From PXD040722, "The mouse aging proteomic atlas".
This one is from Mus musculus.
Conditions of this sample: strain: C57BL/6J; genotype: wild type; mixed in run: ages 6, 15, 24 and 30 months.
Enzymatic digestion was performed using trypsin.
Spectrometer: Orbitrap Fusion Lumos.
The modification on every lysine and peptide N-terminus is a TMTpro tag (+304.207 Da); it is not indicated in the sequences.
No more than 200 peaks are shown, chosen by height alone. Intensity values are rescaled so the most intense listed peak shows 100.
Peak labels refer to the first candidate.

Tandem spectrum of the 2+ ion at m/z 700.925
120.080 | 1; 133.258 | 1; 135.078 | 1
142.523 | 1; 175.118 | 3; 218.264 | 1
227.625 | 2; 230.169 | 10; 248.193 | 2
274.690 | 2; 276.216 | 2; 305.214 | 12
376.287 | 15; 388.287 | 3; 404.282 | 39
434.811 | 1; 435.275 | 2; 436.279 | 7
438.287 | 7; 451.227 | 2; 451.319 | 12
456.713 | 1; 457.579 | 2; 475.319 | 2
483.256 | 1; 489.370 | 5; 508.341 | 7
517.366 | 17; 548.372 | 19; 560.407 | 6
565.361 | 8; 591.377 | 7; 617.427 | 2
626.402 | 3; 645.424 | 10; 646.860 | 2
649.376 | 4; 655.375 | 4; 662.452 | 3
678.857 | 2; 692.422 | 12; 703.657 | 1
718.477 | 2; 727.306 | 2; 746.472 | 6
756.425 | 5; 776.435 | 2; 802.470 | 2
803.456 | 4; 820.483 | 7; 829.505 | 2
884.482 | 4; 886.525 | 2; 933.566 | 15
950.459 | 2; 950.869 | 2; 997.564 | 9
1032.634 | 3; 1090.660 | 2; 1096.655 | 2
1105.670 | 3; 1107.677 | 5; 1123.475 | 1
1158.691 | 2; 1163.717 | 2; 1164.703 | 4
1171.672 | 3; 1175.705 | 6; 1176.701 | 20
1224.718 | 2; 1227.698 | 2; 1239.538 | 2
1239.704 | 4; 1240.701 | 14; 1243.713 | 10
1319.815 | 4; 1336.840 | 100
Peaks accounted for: whole tag at 305.214; a1 at 376.287; b1 at 404.282; y1 at 451.319; a2 at 489.370; y2 at 508.341; b2 at 517.366; y3-CH4SO at 591.377; a3 at 617.427; b3 at 645.424; y3 at 655.375; y4-CH4SO at 692.422; a4 at 718.477; b4 at 746.472; y4 at 756.425; y5-CH4SO at 820.483; b5-CH4SO at 829.505; y5 at 884.482; b6-CH4SO at 886.525; y6-CH4SO at 933.566; y6 at 997.564
Proposed sequence: VIQTM[+15.9949]GK
Confidence: 99%
Chemical formula: C49[13C]14H111N11[15N]4O17S
Calculated monoisotopic mass: 1399.8354 Da
Intensity explained: 39%
Observed mass: 1399.835 Da
Order not fixed by the main ion series: none